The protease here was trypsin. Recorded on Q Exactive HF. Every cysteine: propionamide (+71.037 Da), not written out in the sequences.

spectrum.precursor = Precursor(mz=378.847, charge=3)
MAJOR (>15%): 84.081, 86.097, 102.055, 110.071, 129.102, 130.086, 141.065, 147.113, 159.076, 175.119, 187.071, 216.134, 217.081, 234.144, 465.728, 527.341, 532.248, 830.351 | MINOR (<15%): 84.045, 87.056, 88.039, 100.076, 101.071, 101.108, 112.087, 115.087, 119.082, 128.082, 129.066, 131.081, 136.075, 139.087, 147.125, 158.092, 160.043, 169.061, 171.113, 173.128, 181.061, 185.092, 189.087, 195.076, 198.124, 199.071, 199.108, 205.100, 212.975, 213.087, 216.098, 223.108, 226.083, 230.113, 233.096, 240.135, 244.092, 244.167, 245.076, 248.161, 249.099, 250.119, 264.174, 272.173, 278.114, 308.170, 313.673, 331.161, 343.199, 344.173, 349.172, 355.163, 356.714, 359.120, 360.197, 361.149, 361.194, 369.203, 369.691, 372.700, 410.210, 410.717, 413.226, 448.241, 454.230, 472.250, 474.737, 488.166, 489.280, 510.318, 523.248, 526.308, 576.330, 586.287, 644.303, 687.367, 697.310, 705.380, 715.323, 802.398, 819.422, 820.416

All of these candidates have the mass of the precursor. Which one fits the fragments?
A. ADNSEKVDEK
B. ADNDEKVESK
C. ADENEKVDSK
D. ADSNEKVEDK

Candidate C.

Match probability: 99%
Assignments: 147.113 (y1), 234.144 (y2), 349.172 (y3), 448.241 (y4), 576.330 (y5), 705.380 (y6), 819.422 (y7), 410.210 (y7++), 474.737 (y8++), 532.248 (y9++), 187.071 (b2), 129.102 (y1-H2O), 130.086 (y1-NH3), 216.134 (y2-H2O), 331.161 (y3-H2O), 687.367 (y6-H2O), 802.398 (y7-NH3), 465.728 (y8-H2O++), 523.248 (y9-H2O++), 169.061 (b2-H2O), 159.076 (a2), 343.199 (internal KVD), 359.120 (internal DEN), 488.166 (internal DENE), 84.045 (E-H2O immonium), 84.081 (K-NH3 immonium), 87.056 (N immonium), 88.039 (D immonium), 101.108 (K immonium), 102.055 (E immonium)